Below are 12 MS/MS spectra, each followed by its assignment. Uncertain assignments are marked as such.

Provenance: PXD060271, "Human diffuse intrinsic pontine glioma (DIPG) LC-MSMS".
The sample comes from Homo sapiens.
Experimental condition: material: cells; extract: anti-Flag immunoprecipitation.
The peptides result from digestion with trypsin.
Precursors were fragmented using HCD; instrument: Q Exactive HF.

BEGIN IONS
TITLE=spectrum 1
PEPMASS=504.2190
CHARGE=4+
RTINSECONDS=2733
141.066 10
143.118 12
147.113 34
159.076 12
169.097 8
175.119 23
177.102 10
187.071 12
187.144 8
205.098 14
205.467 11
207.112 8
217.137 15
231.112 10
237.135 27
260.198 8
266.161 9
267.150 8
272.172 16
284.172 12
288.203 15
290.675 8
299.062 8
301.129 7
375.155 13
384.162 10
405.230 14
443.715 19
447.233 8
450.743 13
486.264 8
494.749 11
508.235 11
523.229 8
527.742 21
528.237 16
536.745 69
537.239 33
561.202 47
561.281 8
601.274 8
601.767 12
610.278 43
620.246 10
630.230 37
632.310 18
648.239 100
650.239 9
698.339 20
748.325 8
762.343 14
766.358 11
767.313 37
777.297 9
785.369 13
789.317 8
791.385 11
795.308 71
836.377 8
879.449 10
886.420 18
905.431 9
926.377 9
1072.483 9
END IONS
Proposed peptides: not identified
Observed mass: 2012.847 Da

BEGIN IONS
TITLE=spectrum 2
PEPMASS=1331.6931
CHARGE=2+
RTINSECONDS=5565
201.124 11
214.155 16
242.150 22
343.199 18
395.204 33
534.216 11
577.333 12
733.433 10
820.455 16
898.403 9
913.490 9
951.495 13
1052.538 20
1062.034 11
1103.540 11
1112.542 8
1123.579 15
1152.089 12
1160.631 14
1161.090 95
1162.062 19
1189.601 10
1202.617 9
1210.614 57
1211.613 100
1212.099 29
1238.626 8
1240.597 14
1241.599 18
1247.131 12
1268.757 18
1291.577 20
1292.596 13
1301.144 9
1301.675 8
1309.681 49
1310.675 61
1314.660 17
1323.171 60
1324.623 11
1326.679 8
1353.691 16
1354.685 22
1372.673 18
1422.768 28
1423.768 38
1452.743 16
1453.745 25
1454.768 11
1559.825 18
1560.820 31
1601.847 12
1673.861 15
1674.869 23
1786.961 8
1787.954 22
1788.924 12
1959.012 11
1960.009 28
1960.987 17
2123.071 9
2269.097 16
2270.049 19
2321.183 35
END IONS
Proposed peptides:
#1 [Carbamidomethyl]-LATPTYGDLNHLVSATMSGVTTSLR (more likely than not)
Observed mass: 2661.372 Da
Peak identities:
* 577.333 = y5
* 820.455 = y8 +SGV
* 951.495 = y9 +M
* 1052.538 = y10 +T
* 1123.579 = y11 +A
* 1210.614 = y12 +S
* 1309.681 = y13 +V
* 1422.768 = y14 +L
* 1559.825 = y15 +H
* 1673.861 = y16 +N
* 1786.961 = y17 +L
* 1959.012 = y19 +GD
* 242.150 = b2 +[Carbamidomethyl]-LA
* 343.199 = b3 +T
* 1103.540 = b10
* 1240.597 = b11 +H
* 1353.691 = b12 +L
* 1452.743 = b13 +V
* 214.155 = a2
* 1323.171 = p-NH3 2+
* 1241.599 = b11 M+1
* 1310.675 = y13 M+1
* 1354.685 = b12 M+1
* 1423.768 = y14 M+1
* 1453.745 = b13 M+1
* 1560.820 = y15 M+1
* 1674.869 = y16 M+1

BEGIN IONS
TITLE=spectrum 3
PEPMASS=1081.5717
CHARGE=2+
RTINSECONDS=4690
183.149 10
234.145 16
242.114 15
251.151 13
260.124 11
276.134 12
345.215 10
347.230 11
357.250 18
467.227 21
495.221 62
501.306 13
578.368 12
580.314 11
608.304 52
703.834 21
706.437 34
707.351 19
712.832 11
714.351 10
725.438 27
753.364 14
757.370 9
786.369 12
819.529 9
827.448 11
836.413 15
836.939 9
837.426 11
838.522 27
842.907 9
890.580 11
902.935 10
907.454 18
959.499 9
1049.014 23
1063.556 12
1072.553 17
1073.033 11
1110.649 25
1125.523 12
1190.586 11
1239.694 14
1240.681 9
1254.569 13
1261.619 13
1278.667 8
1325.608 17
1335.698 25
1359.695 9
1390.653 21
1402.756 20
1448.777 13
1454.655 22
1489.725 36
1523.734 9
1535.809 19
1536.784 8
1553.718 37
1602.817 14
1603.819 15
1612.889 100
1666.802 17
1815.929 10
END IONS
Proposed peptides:
#1 FQLTHSLGGGTGSGMGTLLISK (about even)
#2 FQLTHSLGGGTGSGMGTLLLSK (about even)
Leucine and isoleucine cannot be told apart here.
Observed mass: 2161.129 Da
Peak identities, assuming the first:
* 234.145 = y2 +SK
* 347.230 = y3 +I
* 1278.667 = y14
* 1335.698 = y15 +G
* 1448.777 = y16 +L
* 1535.809 = y17 +S
* 836.939 = y18 2+ +H
* 276.134 = b2 +FQ
* 714.351 = b6
* 827.448 = b7 +L
* 1815.929 = b19
* 786.369 = b17-H2O 2+
* 842.907 = b18-H2O 2+
* 1072.553 = p-H2O 2+

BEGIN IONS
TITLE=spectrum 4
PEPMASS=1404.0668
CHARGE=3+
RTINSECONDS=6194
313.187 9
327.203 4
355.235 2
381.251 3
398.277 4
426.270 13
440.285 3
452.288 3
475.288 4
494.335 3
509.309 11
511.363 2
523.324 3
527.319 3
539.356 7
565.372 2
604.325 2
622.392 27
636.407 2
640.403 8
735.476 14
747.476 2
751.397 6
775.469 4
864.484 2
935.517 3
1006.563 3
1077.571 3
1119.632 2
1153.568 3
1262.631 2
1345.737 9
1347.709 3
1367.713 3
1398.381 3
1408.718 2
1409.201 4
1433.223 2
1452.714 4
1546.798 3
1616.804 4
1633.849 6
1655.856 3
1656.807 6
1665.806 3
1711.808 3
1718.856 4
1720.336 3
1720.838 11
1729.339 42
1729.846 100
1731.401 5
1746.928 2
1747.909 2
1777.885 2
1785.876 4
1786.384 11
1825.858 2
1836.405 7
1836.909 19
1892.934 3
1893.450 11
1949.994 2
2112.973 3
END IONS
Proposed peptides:
#1 AVAALLTIPEAEKSPLMSEFQSQISSNPELAAIFESIQK, carrying a sodium ion in place of a proton (+21.982 Da) at an undetermined site (about even)
Observed mass: 4209.179 Da
Peak identities:
* 475.288 = y4
* 604.325 = y5 +E
* 751.397 = y6 +F
* 864.484 = y7 +I
* 935.517 = y8 +A
* 1006.563 = y9 +A
* 1119.632 = y10 +L
* 1345.737 = y12 +PE
* 1546.798 = y14 +SN
* 1633.849 = y15 +S
* 1746.928 = y16 +I
* 1729.339 = y31 2+
* 1785.876 = y32 2+ +I
* 1836.405 = y33 2+ +T
* 1892.934 = y34 2+ +L
* 313.187 = b4
* 426.270 = b5 +L
* 539.356 = b6 +L
* 640.403 = b7 +T
* 1433.223 = b27 2+
* 1616.804 = y15-NH3
* 1720.336 = y31-H2O 2+
* 1720.838 = y31-NH3 2+
* 622.392 = b7-H2O
* 735.476 = b8-H2O
* 398.277 = a5
* 511.363 = a6
* 1398.381 = p-NH3 3+
* 355.235 = internal VAAL
* 1729.846 = y31 2+ M+1
* 1786.384 = y32 2+ M+1
* 1836.909 = y33 2+ M+1
* 1893.450 = y34 2+ M+1

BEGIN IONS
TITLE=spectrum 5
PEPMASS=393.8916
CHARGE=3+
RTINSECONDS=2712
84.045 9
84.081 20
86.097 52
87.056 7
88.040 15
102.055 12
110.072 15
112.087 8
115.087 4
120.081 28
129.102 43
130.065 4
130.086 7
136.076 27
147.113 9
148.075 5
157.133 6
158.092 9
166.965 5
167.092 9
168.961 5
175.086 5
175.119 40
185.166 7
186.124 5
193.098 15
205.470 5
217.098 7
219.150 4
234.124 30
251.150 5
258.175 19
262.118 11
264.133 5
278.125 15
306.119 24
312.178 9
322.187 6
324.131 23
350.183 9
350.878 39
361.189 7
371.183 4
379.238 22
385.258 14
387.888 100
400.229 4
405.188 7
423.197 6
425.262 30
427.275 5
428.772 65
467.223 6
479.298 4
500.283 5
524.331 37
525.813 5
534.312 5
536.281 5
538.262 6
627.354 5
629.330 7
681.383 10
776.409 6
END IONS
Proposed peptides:
#1 EH[Carbamidomethyl]VIEALRR (more likely than not)
Observed mass: 1178.653 Da
Peak identities:
* 175.119 = y1 +R
* 258.175 = y4 2+ +ALR
* 379.238 = y6 2+ +IE
* 428.772 = y7 2+ +V
* 525.813 = y8 2+ +H[Carbamidomethyl]
* 350.878 = y8 3+
* 324.131 = b2 +EH[Carbamidomethyl]
* 423.197 = b3 +V
* 536.281 = b4 +I
* 158.092 = y1-NH3
* 427.275 = y3-NH3
* 627.354 = y5-NH3
* 306.119 = b2-H2O
* 405.188 = b3-H2O
* 102.055 = a1
* 387.888 = p-H2O 3+
* 84.045 = immonium E-H2O
* 86.097 = immonium L/I
* 110.072 = immonium H
* 112.087 = immonium R-NH3

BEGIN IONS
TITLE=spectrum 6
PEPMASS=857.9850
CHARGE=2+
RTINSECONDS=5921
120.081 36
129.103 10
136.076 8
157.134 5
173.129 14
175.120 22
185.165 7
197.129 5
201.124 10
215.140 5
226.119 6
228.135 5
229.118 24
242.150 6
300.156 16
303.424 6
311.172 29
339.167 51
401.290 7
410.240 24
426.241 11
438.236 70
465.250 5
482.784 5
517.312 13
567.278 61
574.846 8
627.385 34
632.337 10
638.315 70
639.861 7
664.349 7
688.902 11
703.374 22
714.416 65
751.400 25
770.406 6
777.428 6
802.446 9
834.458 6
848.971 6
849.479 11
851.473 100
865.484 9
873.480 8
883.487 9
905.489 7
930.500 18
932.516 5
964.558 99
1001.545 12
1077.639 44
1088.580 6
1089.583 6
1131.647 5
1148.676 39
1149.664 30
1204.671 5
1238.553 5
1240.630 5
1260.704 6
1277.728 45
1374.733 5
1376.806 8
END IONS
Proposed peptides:
#1 [Glu->pyro-Glu]-ENIVEAIIHSPELIR (more likely than not)
Observed mass: 1713.955 Da
Peak identities:
* 175.120 = y1 +R
* 401.290 = y3 +LI
* 627.385 = y5 +PE
* 714.416 = y6 +S
* 851.473 = y7 +H
* 426.241 = y7 2+
* 964.558 = y8 +I
* 482.784 = y8 2+
* 1077.639 = y9 +I
* 1148.676 = y10 +A
* 574.846 = y10 2+
* 1277.728 = y11 +E
* 1376.806 = y12 +V
* 688.902 = y12 2+
* 339.167 = b3 +[Glu->pyro-Glu]-ENI
* 438.236 = b4 +V
* 567.278 = b5 +E
* 638.315 = b6 +A
* 751.400 = b7 +I
* 1001.545 = b9 +IH
* 1088.580 = b10 +S
* 834.458 = y7-NH3
* 1131.647 = y10-NH3
* 1260.704 = y11-NH3
* 311.172 = a3
* 410.240 = a4
* 848.971 = p-H2O 2+
* 201.124 = internal VE-CO
* 228.135 = internal NI
* 229.118 = internal VE
* 300.156 = internal VEA
* 849.479 = p-H2O 2+ M+1
* 1089.583 = b10 M+1

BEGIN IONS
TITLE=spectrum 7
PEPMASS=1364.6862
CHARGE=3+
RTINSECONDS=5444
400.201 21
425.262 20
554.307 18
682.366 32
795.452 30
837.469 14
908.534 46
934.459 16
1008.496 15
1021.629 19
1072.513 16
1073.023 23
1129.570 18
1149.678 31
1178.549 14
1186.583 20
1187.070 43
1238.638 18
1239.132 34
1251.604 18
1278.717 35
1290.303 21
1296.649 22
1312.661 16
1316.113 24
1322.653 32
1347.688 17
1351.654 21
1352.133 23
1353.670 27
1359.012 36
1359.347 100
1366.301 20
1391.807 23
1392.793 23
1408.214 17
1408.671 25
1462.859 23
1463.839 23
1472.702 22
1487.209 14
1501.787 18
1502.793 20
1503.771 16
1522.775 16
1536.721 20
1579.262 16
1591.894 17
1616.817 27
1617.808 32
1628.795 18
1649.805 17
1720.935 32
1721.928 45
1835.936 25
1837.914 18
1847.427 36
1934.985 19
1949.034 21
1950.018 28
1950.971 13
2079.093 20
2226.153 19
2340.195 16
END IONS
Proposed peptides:
#1 K[Methyl]PC[Carbamidomethyl]PVQIVLAHEDDHNFELDEEALEQILLQEHIR (highly likely)
Monoisotopic mass: 4091.0422 Da
Error: -1.3 ppm
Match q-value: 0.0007
Organism: Homo sapiens
Observed mass: 4091.037 Da
Peak identities:
* 425.262 = y3 +HIR
* 554.307 = y4 +E
* 682.366 = y5 +Q
* 795.452 = y6 +L
* 908.534 = y7 +L
* 1021.629 = y8 +I
* 1149.678 = y9 +Q
* 1278.717 = y10 +E
* 1391.807 = y11 +L
* 1462.859 = y12 +A
* 1591.894 = y13 +E
* 1720.935 = y14 +E
* 1835.936 = y15 +D
* 1949.034 = y16 +L
* 1238.638 = y20 2+
* 1353.670 = y22 2+ +DD
* 400.201 = b3 +K[Methyl]PC[Carbamidomethyl]
* 837.469 = b7
* 1501.787 = b13
* 1616.817 = b14 +D
* 934.459 = b16 2+ +HN
* 1072.513 = b18 2+ +FE
* 1186.583 = b20 2+ +LD
* 1837.914 = y31-H2O 2+
* 1950.971 = b33-NH3 2+
* 1359.012 = p-NH3 3+
* 1073.023 = b18 2+ M+1
* 1239.132 = y20 2+ M+1
* 1359.347 = p-NH3 3+ M+1
* 1502.793 = b13 M+1
* 1617.808 = b14 M+1
* 1721.928 = y14 M+1

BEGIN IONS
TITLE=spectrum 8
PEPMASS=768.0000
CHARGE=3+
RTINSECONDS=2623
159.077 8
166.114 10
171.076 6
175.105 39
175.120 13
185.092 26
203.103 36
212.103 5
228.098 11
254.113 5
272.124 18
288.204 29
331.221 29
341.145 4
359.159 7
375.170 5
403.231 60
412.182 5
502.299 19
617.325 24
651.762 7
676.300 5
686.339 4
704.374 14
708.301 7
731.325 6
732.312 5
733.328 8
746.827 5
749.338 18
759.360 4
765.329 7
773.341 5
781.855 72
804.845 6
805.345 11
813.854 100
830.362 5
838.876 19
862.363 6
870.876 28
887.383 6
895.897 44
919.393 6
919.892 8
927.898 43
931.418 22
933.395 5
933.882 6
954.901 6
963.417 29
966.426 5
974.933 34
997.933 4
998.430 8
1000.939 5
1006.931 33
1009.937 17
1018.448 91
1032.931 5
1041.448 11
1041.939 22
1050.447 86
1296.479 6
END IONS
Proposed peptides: none found
Observed mass: 2300.978 Da

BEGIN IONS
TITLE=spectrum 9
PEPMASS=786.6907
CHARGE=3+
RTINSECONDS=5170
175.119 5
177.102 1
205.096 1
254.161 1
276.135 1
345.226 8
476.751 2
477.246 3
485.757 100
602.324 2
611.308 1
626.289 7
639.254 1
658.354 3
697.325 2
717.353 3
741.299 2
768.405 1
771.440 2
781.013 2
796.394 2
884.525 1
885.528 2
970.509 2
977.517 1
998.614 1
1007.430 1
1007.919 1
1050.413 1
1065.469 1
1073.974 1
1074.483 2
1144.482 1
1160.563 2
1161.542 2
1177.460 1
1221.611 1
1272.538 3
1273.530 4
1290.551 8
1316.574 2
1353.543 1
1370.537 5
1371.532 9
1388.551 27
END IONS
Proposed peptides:
#1 NPPGFAFVEFEDPRDAADAVR, carrying a potassium ion in place of a proton (+37.956 Da) at an undetermined site (about even)
Observed mass: 2357.050 Da
Peak identities:
* 175.119 = y1 +R
* 345.226 = y3 +AV
* 602.324 = y6 +AAD
* 717.353 = y7 +D
* 970.509 = y9 +PR
* 485.757 = y9 2+
* 1073.974 = y19 2+
* 1144.482 = b10
* 1273.530 = b11 +E
* 1388.551 = b12 +D
* 1007.430 = b18 2+
* 476.751 = y9-H2O 2+
* 477.246 = y9-NH3 2+
* 1065.469 = y19-NH3 2+
* 1370.537 = b12-H2O
* 1371.532 = b12-NH3
* 781.013 = p-NH3 3+
* 177.102 = internal GF-CO
* 205.096 = internal GF
* 254.161 = internal PR
* 276.135 = internal GFA
* 626.289 = internal PRDAAD
* 1074.483 = y19 2+ M+1

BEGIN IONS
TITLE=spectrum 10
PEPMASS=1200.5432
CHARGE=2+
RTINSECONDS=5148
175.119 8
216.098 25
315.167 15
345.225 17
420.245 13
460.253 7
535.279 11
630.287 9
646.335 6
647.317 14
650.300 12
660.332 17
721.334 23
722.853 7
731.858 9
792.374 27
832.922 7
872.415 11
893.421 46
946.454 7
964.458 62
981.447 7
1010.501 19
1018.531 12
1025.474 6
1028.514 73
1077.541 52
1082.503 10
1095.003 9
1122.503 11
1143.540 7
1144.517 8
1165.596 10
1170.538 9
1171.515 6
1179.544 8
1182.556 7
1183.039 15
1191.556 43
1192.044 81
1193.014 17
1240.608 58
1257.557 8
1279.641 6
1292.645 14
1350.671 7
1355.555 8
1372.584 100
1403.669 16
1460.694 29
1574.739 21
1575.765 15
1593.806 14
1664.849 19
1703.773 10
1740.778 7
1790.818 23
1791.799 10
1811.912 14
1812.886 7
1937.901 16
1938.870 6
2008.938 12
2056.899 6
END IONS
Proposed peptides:
#1 NPPGFAFVEFEDPRDAEDAVR and a sodium ion in place of a proton (+21.982 Da), position not fixed by the fragments (about even)
Observed mass: 2399.072 Da
Peak identities:
* 175.119 = y1 +R
* 345.225 = y3 +AV
* 460.253 = y4 +D
* 660.332 = y6 +AE
* 1028.514 = y9 +PRD
* 1143.540 = y10 +D
* 1095.003 = y19 2+
* 981.447 = b9
* 1257.557 = b11 +FE
* 1372.584 = b12 +D
* 1740.778 = b15 +PRD
* 1010.501 = y9-H2O
* 1355.555 = b12-NH3
* 1192.044 = p-NH3 2+

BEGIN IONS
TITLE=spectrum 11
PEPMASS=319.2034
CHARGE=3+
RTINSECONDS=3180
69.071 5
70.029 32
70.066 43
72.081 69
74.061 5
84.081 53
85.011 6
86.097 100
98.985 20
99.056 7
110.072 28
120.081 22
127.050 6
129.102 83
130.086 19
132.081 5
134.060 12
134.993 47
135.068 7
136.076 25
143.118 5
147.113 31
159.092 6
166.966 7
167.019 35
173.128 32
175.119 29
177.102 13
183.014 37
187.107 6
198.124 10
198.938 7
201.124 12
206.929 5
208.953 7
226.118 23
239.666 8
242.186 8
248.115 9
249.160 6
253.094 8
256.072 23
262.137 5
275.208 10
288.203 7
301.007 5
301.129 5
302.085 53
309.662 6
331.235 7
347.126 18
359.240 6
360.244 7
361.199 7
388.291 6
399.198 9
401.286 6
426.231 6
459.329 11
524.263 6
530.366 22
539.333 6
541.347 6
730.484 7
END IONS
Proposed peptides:
#1 S[Dehydrated]GVSLAALKK (highly likely)
Monoisotopic mass: 954.5862 Da
Error: +2.3 ppm
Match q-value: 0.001
Observed mass: 954.588 Da
Peak identities:
* 147.113 = y1 +K
* 74.061 = y1 2+
* 275.208 = y2 +K
* 388.291 = y3 +L
* 459.329 = y4 +A
* 530.366 = y5 +A
* 730.484 = y7 +SL
* 127.050 = b2 +S[Dehydrated]G
* 226.118 = b3 +V
* 426.231 = b5 +SL
* 129.102 = y1-H2O
* 130.086 = y1-NH3
* 99.056 = a2
* 198.124 = a3
* 72.081 = immonium V
* 84.081 = immonium K-NH3
* 86.097 = immonium L/I

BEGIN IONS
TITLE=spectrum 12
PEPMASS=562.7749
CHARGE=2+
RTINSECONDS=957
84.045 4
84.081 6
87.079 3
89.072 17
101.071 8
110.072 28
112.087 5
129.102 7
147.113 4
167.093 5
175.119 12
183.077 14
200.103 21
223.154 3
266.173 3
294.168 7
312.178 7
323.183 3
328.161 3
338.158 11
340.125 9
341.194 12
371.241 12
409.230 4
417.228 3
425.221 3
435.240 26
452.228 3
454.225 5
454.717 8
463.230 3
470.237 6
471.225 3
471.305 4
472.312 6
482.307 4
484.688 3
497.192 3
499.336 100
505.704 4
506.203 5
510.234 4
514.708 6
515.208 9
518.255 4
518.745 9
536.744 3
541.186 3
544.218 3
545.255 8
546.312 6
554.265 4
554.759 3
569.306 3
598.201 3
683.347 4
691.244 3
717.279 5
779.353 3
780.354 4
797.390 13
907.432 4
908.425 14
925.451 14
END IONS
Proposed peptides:
#1 AQQNNVEH[Carbamidomethyl]K (more likely than not)
Observed mass: 1123.535 Da
Peak identities:
* 147.113 = y1 +K
* 341.194 = y2 +H[Carbamidomethyl]
* 470.237 = y3 +E
* 569.306 = y4 +V
* 683.347 = y5 +N
* 797.390 = y6 +N
* 925.451 = y7 +Q
* 463.230 = y7 2+
* 200.103 = b2 +AQ
* 328.161 = b3 +Q
* 129.102 = y1-H2O
* 323.183 = y2-H2O
* 452.228 = y3-H2O
* 907.432 = y7-H2O
* 908.425 = y7-NH3
* 454.225 = y7-H2O 2+
* 454.717 = y7-NH3 2+
* 518.255 = y8-H2O 2+
* 518.745 = y8-NH3 2+
* 183.077 = b2-NH3
* 554.265 = p-NH3 2+
* 84.045 = immonium E-H2O
* 84.081 = immonium K-NH3
* 101.071 = immonium Q
* 110.072 = immonium H